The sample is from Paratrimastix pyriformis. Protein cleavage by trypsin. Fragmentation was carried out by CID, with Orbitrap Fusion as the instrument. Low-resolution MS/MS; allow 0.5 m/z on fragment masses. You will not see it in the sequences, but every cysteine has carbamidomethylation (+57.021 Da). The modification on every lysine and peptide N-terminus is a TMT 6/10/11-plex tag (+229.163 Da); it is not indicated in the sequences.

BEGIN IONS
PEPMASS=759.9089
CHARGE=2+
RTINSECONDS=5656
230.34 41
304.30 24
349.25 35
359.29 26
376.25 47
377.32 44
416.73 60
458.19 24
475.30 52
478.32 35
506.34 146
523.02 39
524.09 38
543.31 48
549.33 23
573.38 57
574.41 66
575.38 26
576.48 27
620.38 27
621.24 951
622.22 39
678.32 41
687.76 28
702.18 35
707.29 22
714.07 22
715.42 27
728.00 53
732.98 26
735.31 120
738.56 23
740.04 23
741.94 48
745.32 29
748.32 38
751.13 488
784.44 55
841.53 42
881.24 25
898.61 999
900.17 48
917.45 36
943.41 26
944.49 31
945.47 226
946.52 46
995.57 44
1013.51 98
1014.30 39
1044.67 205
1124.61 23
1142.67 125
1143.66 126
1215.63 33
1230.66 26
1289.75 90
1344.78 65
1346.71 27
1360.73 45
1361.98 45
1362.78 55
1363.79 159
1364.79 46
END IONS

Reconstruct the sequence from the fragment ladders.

The precursor sits at m/z 759.9089 with charge 2+, so the neutral mass is 1517.803 Da.

y ions in order from the C-terminus, measured from water plus a proton (19.018):
y ion 376.25: +357.23 = tentatively K(+229.16)
y ion 475.30: +99.05 = V
y ion 574.41: +99.11 = V
y ion 784.44: +210.03 = a mass that would fit L/I + P
y ion 841.53: +57.09 = G
y ion 898.61: +57.08 = G
y ion 1013.51: +114.90 = D
y ion 1142.67: +129.16 = E
What remains between the final y ion and the whole peptide (MH+)? 376.14 = F with the terminal +229.16

b ladder from the N-terminus, baseline proton = 1.007:
b1 377.32: +376.31 = F with the terminal +229.16
b2 506.34: +129.02 = E
b3 621.24: +114.90 = D
b4 678.32: +57.08 = G
b5 735.31: +56.99 = G
b7 945.47: +210.16 = a mass that would fit L/I + P
b8 1044.67: +99.20 = V
b9 1143.66: +98.99 = V
b10 1230.66: +87.00 = S
b11 1344.78: +114.12 = N
How far from the last b ion to MH+ minus water? 156.02 = R

What the steps support is FEDGG(210.16 Da)VVSNR; they leave the rest open.

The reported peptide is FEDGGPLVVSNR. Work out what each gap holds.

210.16 Da is PL, whose residues add up to 210.137.
Peptide mass: 1517.804 Da (calculated).

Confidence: 99%
Peak identities: 349.25 a1; 359.29 y3-NH3; 376.25 y3; 377.32 b1; 458.19 y4-NH3; 475.30 y4; 478.32 a2; 506.34 b2; 574.41 y5; 575.38 y5 isotope; 621.24 b3; 622.22 b3 isotope; 678.32 b4; 735.31 b5; 751.13 precursor-H2O^2+; 784.44 y7; 841.53 y8; 898.61 y9; 945.47 b7; 946.52 b7 isotope; 995.57 y10-H2O; 1013.51 y10; 1044.67 b8; 1124.61 y11-H2O; 1142.67 y11; 1143.66 b9; 1230.66 b10; 1344.78 b11